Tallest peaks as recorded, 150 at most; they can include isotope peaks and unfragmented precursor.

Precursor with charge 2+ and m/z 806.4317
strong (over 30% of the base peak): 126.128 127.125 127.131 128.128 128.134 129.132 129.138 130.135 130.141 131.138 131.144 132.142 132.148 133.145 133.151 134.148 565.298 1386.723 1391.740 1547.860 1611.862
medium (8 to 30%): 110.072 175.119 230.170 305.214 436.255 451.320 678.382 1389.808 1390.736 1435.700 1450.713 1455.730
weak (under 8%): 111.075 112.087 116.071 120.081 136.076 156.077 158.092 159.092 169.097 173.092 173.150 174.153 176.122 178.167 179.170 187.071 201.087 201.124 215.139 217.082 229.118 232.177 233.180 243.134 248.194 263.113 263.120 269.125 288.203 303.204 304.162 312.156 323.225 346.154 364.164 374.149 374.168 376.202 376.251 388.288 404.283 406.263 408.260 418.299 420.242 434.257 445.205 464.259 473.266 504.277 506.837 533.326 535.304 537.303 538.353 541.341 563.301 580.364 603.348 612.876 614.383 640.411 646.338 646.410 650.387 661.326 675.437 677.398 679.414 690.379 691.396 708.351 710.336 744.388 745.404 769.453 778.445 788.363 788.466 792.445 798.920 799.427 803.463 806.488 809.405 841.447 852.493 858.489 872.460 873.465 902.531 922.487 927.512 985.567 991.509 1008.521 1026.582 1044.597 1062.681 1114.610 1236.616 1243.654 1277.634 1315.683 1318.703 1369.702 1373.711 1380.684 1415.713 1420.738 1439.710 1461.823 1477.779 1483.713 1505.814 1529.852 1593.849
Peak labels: [(175.119, "y1 +R"), (304.162, "y2 +E"), (504.277, "y4 +LS"), (603.348, "y5 +V"), (690.379, "y6 +S"), (803.463, "y7 +L"), (902.531, "y8 +V"), (434.257, "b1 +(tmtpro)-E"), (563.301, "b2 +E"), (710.336, "b3 +M(ox)"), (809.405, "b4 +V"), (922.487, "b5 +L"), (158.092, "y1-NH3"), (374.168, "y3-NH3"), (985.567, "y9-CH4SO"), (1114.610, "y10-CH4SO"), (646.338, "b3-CH4SO"), (745.404, "b4-CH4SO"), (858.489, "b5-CH4SO"), (991.509, "b6-H2O"), (1044.597, "b7-CH4SO"), (406.263, "a1"), (535.304, "a2"), (1611.862, "precursor"), (112.087, "imm(R-NH3)"), (305.214, "tag ion"), (126.128, "reporter"), (127.125, "reporter"), (127.131, "reporter"), (128.128, "reporter"), (128.134, "reporter"), (129.132, "reporter"), (129.138, "reporter"), (130.135, "reporter"), (130.141, "reporter"), (131.138, "reporter"), (131.144, "reporter"), (132.142, "reporter"), (132.148, "reporter"), (133.145, "reporter"), (133.151, "reporter"), (134.148, "reporter"), (176.122, "y1 isotope")]
Ranked matches: {"(tmtpro)-EEM(ox)VLSVLSER": "strong"}
Mods: a TMTpro tag on the N-terminus and oxidation on M3; Monoisotopic mass: 1610.8510 Da; Precursor mass error: -1.3 ppm; Explained intensity: 62%; Observed mass: 1610.849 Da

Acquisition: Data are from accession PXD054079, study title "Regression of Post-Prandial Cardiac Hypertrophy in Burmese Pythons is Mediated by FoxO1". The sample was prepared from Python bivittatus. Protein cleavage by trypsin. Mass spectrometer used: Q Exactive HF-X. Peaks come from MaxQuant's processed lists, in which most multiply charged fragments are given as 1+.